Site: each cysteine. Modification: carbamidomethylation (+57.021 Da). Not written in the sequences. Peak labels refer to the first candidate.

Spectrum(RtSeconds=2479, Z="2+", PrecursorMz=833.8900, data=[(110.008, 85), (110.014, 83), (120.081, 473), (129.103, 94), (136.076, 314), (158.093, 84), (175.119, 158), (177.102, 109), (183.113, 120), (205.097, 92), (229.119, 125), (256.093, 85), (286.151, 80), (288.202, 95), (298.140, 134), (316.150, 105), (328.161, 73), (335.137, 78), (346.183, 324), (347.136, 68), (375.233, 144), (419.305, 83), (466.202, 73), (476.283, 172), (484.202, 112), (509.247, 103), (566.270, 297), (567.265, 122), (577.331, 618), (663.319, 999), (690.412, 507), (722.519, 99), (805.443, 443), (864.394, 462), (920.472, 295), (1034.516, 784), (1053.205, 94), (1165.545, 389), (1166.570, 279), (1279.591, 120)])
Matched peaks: y1 = 175.119; y2 = 288.202; y3 = 375.233; y4 = 476.283; y5 = 577.331; y6 = 690.412; y7 = 805.443; y8 = 920.472; y9 = 1034.516; y10 = 1165.545; y11 = 1279.591; b2 = 229.119; b3 = 316.150; y1-NH3 = 158.093; y9-NH3²⁺ = 509.247; b3-H2O = 298.140; b5-NH3 = 484.202
Top candidate: IDSANMNDDITTSLR via the M+1 peak, 90%
Modifications: none; Share of listed intensity explained: 49%; Protein match: Exosome complex exonuclease RRP44 (DIS3, Q9Y2L1); Protein positions: 597-611; Species: Homo sapiens; Measured neutral mass: 1665.765 Da (M+1 peak)

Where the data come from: Taxonomy: Homo sapiens. The protease here was trypsin. Fragmentation used: HCD.